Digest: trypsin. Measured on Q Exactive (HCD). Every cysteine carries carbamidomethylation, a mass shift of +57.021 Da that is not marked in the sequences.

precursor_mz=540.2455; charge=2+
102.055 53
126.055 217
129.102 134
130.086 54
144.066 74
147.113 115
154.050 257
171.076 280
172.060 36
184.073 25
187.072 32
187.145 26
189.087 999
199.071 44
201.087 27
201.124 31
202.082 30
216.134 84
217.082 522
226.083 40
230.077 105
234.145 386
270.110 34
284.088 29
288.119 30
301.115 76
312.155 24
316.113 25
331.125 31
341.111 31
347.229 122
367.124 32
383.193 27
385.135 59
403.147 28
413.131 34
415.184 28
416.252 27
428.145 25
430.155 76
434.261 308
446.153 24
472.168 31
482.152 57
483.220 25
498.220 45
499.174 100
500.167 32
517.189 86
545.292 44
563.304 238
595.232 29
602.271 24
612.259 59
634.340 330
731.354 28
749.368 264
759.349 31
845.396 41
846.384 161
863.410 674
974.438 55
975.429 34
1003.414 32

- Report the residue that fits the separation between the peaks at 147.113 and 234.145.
  Taking the difference yields 87.032, in agreement with serine (S), residue mass 87.032.

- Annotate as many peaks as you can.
  147.113: y1 +K
234.145: y2 +S
347.229: y3 +I
434.261: y4 +S
563.304: y5 +E
634.340: y6 +A
749.368: y7 +D
863.410: y8 +N
217.082: b2 +SE
331.125: b3 +N
446.153: b4 +D
517.189: b5 +A
129.102: y1-H2O
130.086: y1-NH3
216.134: y2-H2O
416.252: y4-H2O
545.292: y5-H2O
731.354: y7-H2O
845.396: y8-H2O
846.384: y8-NH3
974.438: y9-H2O
975.429: y9-NH3
199.071: b2-H2O
428.145: b4-H2O
499.174: b5-H2O
500.167: b5-NH3
189.087: a2
187.072: int. DA
201.087: int. AE
201.124: int. SI
202.082: int. ND-CO
230.077: int. ND
270.110: int. AES-H2O
288.119: int. AES
301.115: int. NDA
316.113: int. DAE
403.147: int. DAES
430.155: int. ENDA
102.055: E immonium

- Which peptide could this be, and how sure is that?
  SENDAESISK, very high, 99%